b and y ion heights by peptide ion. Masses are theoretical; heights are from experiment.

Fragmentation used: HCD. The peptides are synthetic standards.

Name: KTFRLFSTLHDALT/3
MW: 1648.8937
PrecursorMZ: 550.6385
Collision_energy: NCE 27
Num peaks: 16
120.066 62 y(1)
233.150 26 y(2)
304.187 2 y(3)
397.240 2 b(6)++
419.214 2 y(4)
547.821 8 b(9)++
556.273 5 y(5)
559.298 5 y(10)++
616.351 15 b(10)++
637.349 5 y(11)++
673.864 40 b(11)++
709.383 100 b(12)++
710.883 14 y(12)++
761.407 40 y(13)++
765.925 39 b(13)++
1094.636 4 b(9)

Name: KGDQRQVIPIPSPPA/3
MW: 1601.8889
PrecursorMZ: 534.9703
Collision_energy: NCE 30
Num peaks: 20
187.108 42 y(2)
284.160 100 y(3)
301.151 5 b(3)
371.193 1 y(4)
406.722 2 b(7)++
463.264 17 b(8)++
468.245 2 y(5)
511.791 28 b(9)++
568.333 61 b(10)++
585.310 2 b(5)
616.859 6 b(11)++
651.880 25 y(12)++
660.375 59 b(12)++
708.902 3 b(13)++
709.394 3 y(13)++
737.904 2 y(14)++
812.437 2 b(7)
925.521 14 b(8)
1022.574 1 b(9)
1135.658 6 b(10)

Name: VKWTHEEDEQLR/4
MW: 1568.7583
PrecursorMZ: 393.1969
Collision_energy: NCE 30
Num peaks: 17
144.605 1 y(2)++
175.119 100 y(1)
208.634 1 y(3)++
228.171 12 b(2)
288.203 63 y(2)
326.682 3 b(5)++
386.179 2 y(9)+++
391.203 4 b(6)++
414.250 3 b(3)
416.262 16 y(3)
455.725 5 b(7)++
513.238 15 b(8)++
528.241 2 y(8)++
577.759 4 b(9)++
652.357 1 b(5)
1025.469 1 b(8)
1055.475 1 y(8)

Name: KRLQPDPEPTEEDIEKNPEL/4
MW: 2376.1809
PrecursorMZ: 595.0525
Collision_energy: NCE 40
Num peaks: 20
132.102 36 y(1)
285.203 5 b(2)
312.203 5 b(5)++
358.197 24 y(3)
369.716 31 b(6)++
398.287 4 b(3)
418.243 13 b(7)++
472.240 7 y(4)
482.764 28 b(8)++
526.346 29 b(4)
531.291 4 b(9)++
581.814 7 b(10)++
623.399 5 b(5)
646.336 10 b(11)++
710.857 3 b(12)++
729.378 10 y(6)
738.426 100 b(6)
768.370 9 b(13)++
835.478 3 b(7)
964.521 47 b(8)

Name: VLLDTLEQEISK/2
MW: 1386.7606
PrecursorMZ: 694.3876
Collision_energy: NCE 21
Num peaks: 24
147.113 9 y(1)
213.160 100 b(2)
234.145 27 y(2)
326.244 26 b(3)
347.229 8 y(3)
441.271 20 b(4)
474.256 3 y(8)++
476.271 10 y(4)
542.318 14 b(5)
588.311 46 y(10)++
604.330 17 y(5)
644.853 13 y(11)++
655.403 15 b(6)
733.373 41 y(6)
784.445 8 b(7)
846.457 21 y(7)
912.504 5 b(8)
947.504 27 y(8)
1041.546 7 b(9)
1062.531 55 y(9)
1154.630 8 b(10)
1175.615 73 y(10)
1241.662 2 b(11)
1288.699 4 y(11)